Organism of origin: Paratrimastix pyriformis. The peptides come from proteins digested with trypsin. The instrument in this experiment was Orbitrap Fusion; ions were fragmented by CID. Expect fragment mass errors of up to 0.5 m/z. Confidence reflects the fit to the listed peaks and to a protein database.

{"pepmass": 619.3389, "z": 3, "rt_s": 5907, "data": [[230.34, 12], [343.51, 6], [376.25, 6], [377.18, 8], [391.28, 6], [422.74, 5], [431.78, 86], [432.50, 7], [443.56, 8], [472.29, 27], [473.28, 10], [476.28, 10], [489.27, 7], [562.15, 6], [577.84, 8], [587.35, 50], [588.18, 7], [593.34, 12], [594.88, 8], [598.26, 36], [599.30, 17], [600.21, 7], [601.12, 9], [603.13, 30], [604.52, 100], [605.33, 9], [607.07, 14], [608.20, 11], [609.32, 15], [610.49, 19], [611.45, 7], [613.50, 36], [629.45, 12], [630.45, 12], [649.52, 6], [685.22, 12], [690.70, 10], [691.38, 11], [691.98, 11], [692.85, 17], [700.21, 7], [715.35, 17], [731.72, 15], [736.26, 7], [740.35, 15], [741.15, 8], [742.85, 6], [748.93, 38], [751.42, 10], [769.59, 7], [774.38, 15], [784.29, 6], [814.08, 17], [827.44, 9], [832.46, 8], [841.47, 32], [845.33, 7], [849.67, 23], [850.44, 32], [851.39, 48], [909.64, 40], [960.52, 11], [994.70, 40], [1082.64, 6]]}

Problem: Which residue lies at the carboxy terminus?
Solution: Arginine [R].

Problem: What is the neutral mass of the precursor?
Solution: 1854.995 Da [(m/z − 1.00728) × 3].

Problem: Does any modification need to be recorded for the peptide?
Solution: Affirmative: a TMT 6/10/11-plex tag on the N-terminus.

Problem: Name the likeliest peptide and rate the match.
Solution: [+229.1629]-FVQFQDAYRPLSR, probability 0.99

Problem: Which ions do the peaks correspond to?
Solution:
ion	m/z
b(1)	377.18
y(7)++	431.78
y(4)	472.29
y(4) isotope	473.28
b(2)	476.28
b(3)	604.52
b(3) isotope	605.33
y(5)-H2O	610.49
prec-H2O+++	613.50
b(9)++	692.85
y(12)++	740.35
b(4)	751.42
b(12)++	841.47
b(6)	994.70

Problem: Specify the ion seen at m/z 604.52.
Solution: The ion b(3) gives the peak at m/z 604.52; it corresponds to the first 3 residues (FVQ), charge 1+.

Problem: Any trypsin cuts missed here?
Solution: No site was missed.